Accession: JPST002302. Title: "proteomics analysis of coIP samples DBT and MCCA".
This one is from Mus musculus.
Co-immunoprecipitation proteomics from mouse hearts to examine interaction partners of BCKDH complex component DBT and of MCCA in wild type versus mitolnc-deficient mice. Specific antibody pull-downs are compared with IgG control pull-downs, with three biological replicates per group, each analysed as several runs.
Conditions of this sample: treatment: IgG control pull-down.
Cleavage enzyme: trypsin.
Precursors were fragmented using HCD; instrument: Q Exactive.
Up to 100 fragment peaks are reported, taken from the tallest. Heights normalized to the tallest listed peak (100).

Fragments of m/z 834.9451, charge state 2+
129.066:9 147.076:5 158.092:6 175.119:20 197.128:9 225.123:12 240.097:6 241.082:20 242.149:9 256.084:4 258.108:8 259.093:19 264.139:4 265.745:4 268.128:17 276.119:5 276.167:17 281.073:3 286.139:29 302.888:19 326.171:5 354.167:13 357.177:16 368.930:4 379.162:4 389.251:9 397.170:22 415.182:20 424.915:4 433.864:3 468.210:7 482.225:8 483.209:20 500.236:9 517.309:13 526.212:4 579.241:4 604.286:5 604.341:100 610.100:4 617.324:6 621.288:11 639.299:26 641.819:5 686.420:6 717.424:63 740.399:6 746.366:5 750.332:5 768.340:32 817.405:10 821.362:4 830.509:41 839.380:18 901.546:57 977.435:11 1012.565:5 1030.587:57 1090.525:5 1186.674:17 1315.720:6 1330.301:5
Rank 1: (-17.03)-QLDEK(+42.01)EALISQLTR
Reliability: 80%
Could also be: (-17.03)-QLEDK(+42.01)EALISQLTR, 20%
Neutral mass: 1667.876 Da
Peak assignments for the first candidate:
y5: 604.34
y6: 717.42
y8: 901.55
y9: 1030.59
y7: 830.51
b6: 768.34
b5: 639.30
int(DEK(+42.01)-H2O): 397.17
int(DEK(+42.01)): 415.18
y1: 175.12
b7: 839.38
y2: 276.17
y4: 517.31
b2: 225.12
b5-H2O: 621.29
y3: 389.25
a2: 197.13
int(QL): 242.15
int(EK(+42.01)EA): 500.24
y1-NH3: 158.09
b6-H2O: 750.33
b7-H2O: 821.36